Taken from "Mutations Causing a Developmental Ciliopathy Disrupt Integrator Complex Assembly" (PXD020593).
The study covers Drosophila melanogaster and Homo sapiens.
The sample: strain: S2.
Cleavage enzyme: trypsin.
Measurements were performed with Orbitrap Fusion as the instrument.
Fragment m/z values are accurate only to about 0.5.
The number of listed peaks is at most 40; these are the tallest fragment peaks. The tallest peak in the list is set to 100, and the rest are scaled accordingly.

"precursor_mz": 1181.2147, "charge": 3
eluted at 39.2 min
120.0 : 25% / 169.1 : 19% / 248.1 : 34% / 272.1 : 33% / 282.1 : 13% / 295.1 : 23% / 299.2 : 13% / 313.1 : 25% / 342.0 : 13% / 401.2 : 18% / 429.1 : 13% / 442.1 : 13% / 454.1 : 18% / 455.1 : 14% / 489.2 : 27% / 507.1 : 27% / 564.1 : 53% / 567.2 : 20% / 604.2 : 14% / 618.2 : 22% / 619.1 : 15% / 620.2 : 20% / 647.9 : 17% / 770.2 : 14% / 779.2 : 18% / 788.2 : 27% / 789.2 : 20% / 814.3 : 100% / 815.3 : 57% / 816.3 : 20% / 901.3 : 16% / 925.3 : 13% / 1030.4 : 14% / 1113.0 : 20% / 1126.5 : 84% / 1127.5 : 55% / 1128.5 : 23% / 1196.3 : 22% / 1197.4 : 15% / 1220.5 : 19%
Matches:
#1 LDGDGFGDSFGQPALFEDDLFGDPSQPVEQITK: 60%
#2 anything else: 40%
Assigned peaks:
120.0 : 25% = immonium F / 169.1 : 19% = none / 248.1 : 34% = y2 / 272.1 : 33% = none / 282.1 : 13% = none / 295.1 : 23% = none / 299.2 : 13% = none / 313.1 : 25% = none / 342.0 : 13% = none / 401.2 : 18% = b4 / 429.1 : 13% = none / 442.1 : 13% = none / 454.1 : 18% = none / 455.1 : 14% = none / 489.2 : 27% = y4 / 507.1 : 27% = none / 564.1 : 53% = y10^2 / 567.2 : 20% = none / 604.2 : 14% = none / 618.2 : 22% = y5 / 619.1 : 15% = none / 620.2 : 20% = none / 647.9 : 17% = none / 770.2 : 14% = none / 779.2 : 18% = none / 788.2 : 27% = none / 789.2 : 20% = none / 814.3 : 100% = y7 / 815.3 : 57% = y7 isotope / 816.3 : 20% = none / 901.3 : 16% = none / 925.3 : 13% = none / 1030.4 : 14% = none / 1113.0 : 20% = none / 1126.5 : 84% = y10 / 1127.5 : 55% = y10 isotope / 1128.5 : 23% = none / 1196.3 : 22% = b12 / 1197.4 : 15% = b12 isotope / 1220.5 : 19% = none